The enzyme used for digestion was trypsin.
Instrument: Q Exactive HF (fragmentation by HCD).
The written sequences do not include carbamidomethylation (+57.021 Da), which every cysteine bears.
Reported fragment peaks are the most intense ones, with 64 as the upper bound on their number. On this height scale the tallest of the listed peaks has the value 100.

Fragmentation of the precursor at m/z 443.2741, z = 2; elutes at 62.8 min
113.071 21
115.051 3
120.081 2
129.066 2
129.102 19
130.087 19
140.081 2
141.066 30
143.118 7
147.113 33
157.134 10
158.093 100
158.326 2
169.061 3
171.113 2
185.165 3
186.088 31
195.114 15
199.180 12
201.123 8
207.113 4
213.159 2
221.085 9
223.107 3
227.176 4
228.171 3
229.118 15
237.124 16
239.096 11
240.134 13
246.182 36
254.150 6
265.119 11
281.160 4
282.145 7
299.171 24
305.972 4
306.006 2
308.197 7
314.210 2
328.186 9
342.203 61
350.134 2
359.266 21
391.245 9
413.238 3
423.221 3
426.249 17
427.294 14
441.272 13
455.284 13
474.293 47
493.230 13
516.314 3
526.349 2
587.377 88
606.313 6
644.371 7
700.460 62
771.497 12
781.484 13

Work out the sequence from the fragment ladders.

The precursor has m/z 443.2741 and charge 2+, which gives a neutral mass of 884.534 Da.

y ladder as read from the C-terminus, with water plus a proton (19.018) as the base:
y1 147.113: +128.095 = K
y2 246.182: +99.069 = V
y3 359.266: +113.084 = L/I
y4 474.293: +115.027 = D
y5 587.377: +113.084 = L/I
y6 700.460: +113.083 = L/I
y7 771.497: +71.037 = A
MH+ exceeds the last y ion by 114.04, corresponding to N

The b ladder begins at 1.007 (a proton) and is read from the N-terminus:
b2 186.088: +185.081 = a gap that could be A + N, or G + Q
b3 299.171: +113.083 = L/I

So the match is NALIDIVK, and its mass works out to 884.533 Da. The mass differences alone cannot distinguish L from I.

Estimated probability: 0.99
Peak assignments: [(147.11, "y(1)"), (246.18, "y(2)"), (359.27, "y(3)"), (474.29, "y(4)"), (587.38, "y(5)"), (700.46, "y(6)"), (771.50, "y(7)"), (186.09, "b(2)"), (299.17, "b(3)"), (129.10, "y(1)-H2O"), (130.09, "y(1)-NH3"), (228.17, "y(2)-H2O"), (169.06, "b(2)-NH3"), (281.16, "b(3)-H2O"), (282.15, "b(3)-NH3"), (158.09, "a(2)"), (185.17, "int. IV-CO"), (199.18, "int. LI-CO"), (201.12, "int. ID-CO"), (213.16, "int. IV"), (227.18, "int. LI"), (229.12, "int. ID"), (328.19, "int. DIV"), (342.20, "int. LID"), (413.24, "int. ALID"), (441.27, "int. IDIV"), (455.28, "int. LIDI")]